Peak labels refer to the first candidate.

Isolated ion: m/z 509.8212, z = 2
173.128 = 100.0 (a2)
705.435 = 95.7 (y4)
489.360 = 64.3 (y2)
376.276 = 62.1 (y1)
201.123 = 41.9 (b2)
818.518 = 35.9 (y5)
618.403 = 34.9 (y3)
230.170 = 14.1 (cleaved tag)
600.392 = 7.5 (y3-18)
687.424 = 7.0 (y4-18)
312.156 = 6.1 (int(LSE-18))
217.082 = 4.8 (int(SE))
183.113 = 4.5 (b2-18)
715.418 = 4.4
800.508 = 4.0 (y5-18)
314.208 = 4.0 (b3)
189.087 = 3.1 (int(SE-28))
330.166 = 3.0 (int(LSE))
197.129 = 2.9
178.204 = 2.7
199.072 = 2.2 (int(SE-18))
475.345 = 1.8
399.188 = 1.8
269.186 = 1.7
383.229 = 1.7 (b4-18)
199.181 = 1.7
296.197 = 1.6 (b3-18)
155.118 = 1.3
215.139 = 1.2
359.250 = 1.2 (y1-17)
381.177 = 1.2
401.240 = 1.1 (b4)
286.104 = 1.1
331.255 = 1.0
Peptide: SILSELK[+229.1629] (50%) / SLLSELK[+229.1629] (50%)
The sequence fits with Ile and with Leu.
Measured neutral mass: 1017.628 Da

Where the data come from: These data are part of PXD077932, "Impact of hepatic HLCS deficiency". The analysed material came from Mus musculus. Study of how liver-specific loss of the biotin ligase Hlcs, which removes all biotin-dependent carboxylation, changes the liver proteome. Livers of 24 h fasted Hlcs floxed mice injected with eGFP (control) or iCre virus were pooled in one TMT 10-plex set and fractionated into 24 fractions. Recorded for this sample: run type: fraction series; material: liver; genotype: Hlcs floxed; time: 24 h fasted; tmt mix: eGFP-injected control and iCre-injected Hlcs liver knockout; fraction: 13. The peptides come from proteins digested with trypsin. Tandem mass spectra were obtained on Orbitrap Fusion Lumos by means of HCD fragmentation.